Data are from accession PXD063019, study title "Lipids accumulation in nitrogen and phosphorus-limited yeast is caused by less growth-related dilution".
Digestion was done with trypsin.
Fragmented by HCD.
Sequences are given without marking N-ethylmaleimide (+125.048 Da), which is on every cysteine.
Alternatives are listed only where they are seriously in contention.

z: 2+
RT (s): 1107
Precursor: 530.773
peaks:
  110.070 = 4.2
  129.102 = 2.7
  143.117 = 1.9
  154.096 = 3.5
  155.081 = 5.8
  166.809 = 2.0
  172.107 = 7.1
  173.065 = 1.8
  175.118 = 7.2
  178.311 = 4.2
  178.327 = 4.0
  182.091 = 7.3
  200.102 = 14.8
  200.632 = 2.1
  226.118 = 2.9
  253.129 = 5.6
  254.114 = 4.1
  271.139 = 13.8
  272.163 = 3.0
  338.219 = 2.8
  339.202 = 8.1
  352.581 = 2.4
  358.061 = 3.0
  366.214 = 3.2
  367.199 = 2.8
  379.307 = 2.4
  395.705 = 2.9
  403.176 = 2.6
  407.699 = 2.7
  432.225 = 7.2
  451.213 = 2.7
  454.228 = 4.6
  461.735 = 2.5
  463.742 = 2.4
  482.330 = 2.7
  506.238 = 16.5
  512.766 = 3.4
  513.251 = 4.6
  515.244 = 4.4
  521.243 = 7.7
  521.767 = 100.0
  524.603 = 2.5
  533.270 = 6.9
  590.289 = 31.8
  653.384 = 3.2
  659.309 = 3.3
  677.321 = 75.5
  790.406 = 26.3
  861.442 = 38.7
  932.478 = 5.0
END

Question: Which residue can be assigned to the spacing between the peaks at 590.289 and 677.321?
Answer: The spacing of 87.032 matches serine (S), whose residue mass is 87.032.

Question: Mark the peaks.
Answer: y1 = 175.12 | y4 = 432.23 | y5 = 533.27 | y6 = 590.29 | y7 = 677.32 | y8 = 790.41 | y8++ = 395.71 | y9 = 861.44 | y10 = 932.48 | b2 = 200.10 | b3 = 271.14 | y7-H2O = 659.31 | b2-H2O = 182.09 | b3-H2O = 253.13 | b3-NH3 = 254.11 | b4-H2O = 366.21 | b4-NH3 = 367.20 | b5-NH3 = 454.23 | a2 = 172.11 | parent-H2O++ = 521.77 | int(ALS) = 272.16

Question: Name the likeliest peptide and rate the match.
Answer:
1. QAALSGTGAER, confident